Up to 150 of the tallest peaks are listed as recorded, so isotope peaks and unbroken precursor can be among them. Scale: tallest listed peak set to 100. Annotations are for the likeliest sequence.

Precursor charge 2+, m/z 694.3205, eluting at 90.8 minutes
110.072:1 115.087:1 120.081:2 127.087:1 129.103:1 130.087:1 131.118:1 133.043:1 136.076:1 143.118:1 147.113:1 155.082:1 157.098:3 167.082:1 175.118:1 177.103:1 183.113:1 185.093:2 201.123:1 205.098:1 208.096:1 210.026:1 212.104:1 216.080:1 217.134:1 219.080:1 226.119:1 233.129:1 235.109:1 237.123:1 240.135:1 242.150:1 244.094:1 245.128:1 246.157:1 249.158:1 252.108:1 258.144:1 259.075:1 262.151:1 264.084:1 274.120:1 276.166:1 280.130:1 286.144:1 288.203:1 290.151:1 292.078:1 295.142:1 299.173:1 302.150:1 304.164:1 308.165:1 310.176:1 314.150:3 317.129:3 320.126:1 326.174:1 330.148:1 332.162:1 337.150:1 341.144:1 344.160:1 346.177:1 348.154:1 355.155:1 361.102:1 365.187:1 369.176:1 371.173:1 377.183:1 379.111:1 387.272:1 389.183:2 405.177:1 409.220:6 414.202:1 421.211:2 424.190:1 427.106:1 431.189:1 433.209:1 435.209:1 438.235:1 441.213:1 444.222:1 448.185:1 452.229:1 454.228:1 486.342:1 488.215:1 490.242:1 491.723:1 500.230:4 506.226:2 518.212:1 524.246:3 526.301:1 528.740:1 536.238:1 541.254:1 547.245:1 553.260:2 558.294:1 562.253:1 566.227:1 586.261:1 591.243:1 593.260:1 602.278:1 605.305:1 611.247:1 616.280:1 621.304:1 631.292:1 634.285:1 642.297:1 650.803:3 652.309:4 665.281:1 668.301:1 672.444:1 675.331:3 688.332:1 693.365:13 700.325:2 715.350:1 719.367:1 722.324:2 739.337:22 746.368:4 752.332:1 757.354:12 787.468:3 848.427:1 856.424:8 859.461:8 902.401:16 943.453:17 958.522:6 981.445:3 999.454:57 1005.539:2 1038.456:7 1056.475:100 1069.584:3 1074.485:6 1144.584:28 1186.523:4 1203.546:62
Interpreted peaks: 175.118 = y1 +R; 262.151 = y2 +S; 409.220 = y3 +F; 524.246 = y4 +D; 652.309 = y5 +Q; 739.337 = y6 +S; 902.401 = y7 +Y; 999.454 = y8 +P; 500.230 = y8++; 1056.475 = y9 +G; 528.740 = y9++; 1203.546 = y10 +F; 602.278 = y10++; 650.803 = y11++ +P; 185.093 = b2 +SP; 332.162 = b3 +F; 389.183 = b4 +G; 245.128 = y2-NH3; 981.445 = y8-H2O; 1038.456 = y9-H2O; 1186.523 = y10-NH3; 167.082 = b2-H2O; 314.150 = b3-H2O; 371.173 = b4-H2O; 631.292 = b6-H2O; 157.098 = a2; 304.164 = a3; 127.087 = int GP-CO; 155.082 = int GP; 177.103 = int FG-CO; 205.098 = int FG; 235.109 = int FS; 244.094 = int QD; 302.150 = int PFG; 330.148 = int PYS-H2O; 348.154 = int PYS; 405.177 = int GPYS; 591.243 = int PYSQD; 120.081 = F immonium; 136.076 = Y immonium
Best match: SPFGPYSQDFSR 99%
Formula: C63H86N16O20 | Theoretical neutral mass: 1386.6204 Da | Error: +4.3 ppm | Matched intensity: 65% | Bonds covered: 11 of 11 | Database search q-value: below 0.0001 | Taxon: Toxoplasma gondii | Precursor neutral mass: 1386.626 Da | Residues the ladder does not order: none

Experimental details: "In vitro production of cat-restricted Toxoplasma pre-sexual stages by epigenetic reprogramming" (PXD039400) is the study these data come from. The study's record names Homo sapiens and Toxoplasma gondii RH. Sample details: strain: RH AP2XII-1 mAID / AP2XI-2 mAID; material: infected human foreskin fibroblast cells; genotype: AP2XII-1 and AP2XI-2 conditional double knockdown (auxin-inducible degron); treatment: indole-3-acetic acid (AP2 depletion); time: 48 h; medium: DMEM with 10% fetal bovine serum. Peptides were produced with trypsin as the protease. Instrument of acquisition: Q Exactive HF.